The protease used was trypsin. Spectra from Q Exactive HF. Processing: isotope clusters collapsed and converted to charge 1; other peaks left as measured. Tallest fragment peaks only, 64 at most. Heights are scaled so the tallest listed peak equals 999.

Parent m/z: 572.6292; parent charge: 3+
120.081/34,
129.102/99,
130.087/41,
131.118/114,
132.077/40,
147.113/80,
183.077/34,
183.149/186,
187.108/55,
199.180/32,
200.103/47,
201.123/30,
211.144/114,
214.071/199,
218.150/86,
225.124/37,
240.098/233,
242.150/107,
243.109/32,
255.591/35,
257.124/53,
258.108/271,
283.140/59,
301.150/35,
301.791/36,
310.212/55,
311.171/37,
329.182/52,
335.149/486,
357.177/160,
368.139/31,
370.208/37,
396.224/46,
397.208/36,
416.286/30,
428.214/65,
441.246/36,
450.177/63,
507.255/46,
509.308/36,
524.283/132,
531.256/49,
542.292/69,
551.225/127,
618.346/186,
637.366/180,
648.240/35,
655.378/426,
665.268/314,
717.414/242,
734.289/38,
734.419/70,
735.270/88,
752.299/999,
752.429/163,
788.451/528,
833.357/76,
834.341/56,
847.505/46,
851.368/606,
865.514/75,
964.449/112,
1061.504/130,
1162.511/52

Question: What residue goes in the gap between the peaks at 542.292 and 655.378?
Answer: The spacing of 113.086 matches leucine or isoleucine (L/I), whose residue mass is 113.084.

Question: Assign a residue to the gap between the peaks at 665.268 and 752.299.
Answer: The interval measures 87.031 and matches serine (S), residue mass 87.032.

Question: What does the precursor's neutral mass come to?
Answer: Neutral mass: 1714.866 Da; formula: (m/z − 1.00728) × 3.

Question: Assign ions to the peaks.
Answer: 335.15 = y2 | 450.18 = y3 | 551.23 = y4 | 665.27 = y5 | 752.30 = y6 | 851.37 = y7 | 964.45 = y8 | 1061.50 = y9 | 531.26 = y9^2+ | 242.15 = b2 | 370.21 = b3 | 441.25 = b4 | 542.29 = b5 | 655.38 = b6 | 752.43 = b7 | 865.51 = b8 | 648.24 = y5-NH3 | 734.29 = y6-H2O | 735.27 = y6-NH3 | 368.14 = y6-NH3^2+ | 833.36 = y7-H2O | 834.34 = y7-NH3 | 225.12 = b2-NH3 | 524.28 = b5-H2O | 637.37 = b6-H2O | 734.42 = b7-H2O | 847.51 = b8-H2O | 183.15 = internal LP-CO | 187.11 = internal VS | 200.10 = internal QA | 211.14 = internal LP | 257.12 = internal QQ | 283.14 = internal QAT-H2O | 301.15 = internal QAT | 310.21 = internal PIV

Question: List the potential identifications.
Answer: LQQATLPIVSNTDC[Carbamidomethyl]R
Estimated confidence: 99%